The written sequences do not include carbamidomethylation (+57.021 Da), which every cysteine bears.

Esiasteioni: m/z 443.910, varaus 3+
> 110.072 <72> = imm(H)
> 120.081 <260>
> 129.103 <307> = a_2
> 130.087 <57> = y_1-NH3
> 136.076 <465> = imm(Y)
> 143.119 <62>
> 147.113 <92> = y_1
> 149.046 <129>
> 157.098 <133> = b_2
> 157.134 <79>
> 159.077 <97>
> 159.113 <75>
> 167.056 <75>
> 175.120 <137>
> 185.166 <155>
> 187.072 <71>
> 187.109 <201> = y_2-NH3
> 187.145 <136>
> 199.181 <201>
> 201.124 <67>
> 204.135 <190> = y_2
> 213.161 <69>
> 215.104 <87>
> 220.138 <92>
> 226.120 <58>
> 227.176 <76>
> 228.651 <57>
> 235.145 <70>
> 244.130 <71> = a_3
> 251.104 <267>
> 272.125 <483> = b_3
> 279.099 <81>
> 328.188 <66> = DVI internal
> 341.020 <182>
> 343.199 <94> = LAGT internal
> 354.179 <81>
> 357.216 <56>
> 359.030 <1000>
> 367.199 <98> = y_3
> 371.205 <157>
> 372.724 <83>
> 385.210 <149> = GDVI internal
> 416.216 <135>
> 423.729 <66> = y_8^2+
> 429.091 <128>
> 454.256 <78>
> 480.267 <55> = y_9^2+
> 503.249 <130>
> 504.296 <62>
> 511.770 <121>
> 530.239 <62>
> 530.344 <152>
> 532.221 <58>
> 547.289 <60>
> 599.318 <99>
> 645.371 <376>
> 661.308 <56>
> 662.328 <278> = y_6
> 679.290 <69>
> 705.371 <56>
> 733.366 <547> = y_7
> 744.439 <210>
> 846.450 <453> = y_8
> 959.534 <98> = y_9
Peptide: VGDVILAGTHYGK
Est. probability: 99%
Formula: C60H96N16O18 | Monoisotopic mass: 1328.7089 Da | Matched intensity: 41% | Cleavages seen: 9 of 12 | Measured neutral mass: 1328.708 Da

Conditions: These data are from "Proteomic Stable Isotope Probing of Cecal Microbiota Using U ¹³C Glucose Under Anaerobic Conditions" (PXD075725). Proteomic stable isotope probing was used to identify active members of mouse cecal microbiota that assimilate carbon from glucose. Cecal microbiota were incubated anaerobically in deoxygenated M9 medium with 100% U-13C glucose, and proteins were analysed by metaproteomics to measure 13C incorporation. Conditions of this sample: organism: mouse cecal microbiota; treatment: 100% U-13C glucose labelling; medium: deoxygenated M9 medium with 0.3 g/L sodium thioglycolate; setting: anaerobic incubation. Protease for the digest: trypsin. Instrument: Orbitrap Fusion Lumos (fragmentation by HCD).